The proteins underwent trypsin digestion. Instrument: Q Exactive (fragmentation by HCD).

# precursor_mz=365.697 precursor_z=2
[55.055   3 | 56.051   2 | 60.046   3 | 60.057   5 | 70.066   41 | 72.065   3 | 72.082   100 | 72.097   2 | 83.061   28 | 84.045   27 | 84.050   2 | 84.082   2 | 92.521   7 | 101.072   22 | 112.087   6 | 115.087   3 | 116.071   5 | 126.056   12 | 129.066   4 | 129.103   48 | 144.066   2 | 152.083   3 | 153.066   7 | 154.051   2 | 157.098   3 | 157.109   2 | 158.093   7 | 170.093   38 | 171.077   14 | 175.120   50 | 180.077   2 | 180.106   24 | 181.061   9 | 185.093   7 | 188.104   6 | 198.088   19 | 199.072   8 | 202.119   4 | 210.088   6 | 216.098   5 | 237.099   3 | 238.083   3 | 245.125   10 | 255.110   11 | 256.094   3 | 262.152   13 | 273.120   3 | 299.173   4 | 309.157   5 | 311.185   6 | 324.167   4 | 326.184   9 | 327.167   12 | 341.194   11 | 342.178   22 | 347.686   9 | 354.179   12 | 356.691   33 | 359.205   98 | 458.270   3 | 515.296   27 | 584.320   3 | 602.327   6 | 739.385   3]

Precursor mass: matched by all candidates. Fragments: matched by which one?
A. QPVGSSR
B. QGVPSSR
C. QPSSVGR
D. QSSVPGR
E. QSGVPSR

E, peptide QSGVPSR.

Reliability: 99%
Peak annotations:
- immonium V, 72.082
- y3, 359.205
- y1, 175.120
- GV-CO internal, 129.103
- immonium P, 70.066
- precursor-H2O²⁺, 356.691
- immonium Q-NH3, 84.045
- y5, 515.296
- a1, 101.072
- y3-NH3, 342.178
- b2-H2O, 198.088
- y2, 262.152
- b4-H2O, 354.179
- y3-H2O, 341.194
- b3-H2O, 255.110
- a3, 245.125
- b2-NH3, 199.072
- y1-NH3, 158.093
- PS internal, 185.093
- y6, 602.327
- immonium R-NH3, 112.087
- a2, 188.104
- b2, 216.098
- immonium S, 60.046
- GV internal, 157.098
- b3-NH3, 256.094
- y4, 458.270
- y6-H2O, 584.320
- b3, 273.120
- y1-H2O, 157.109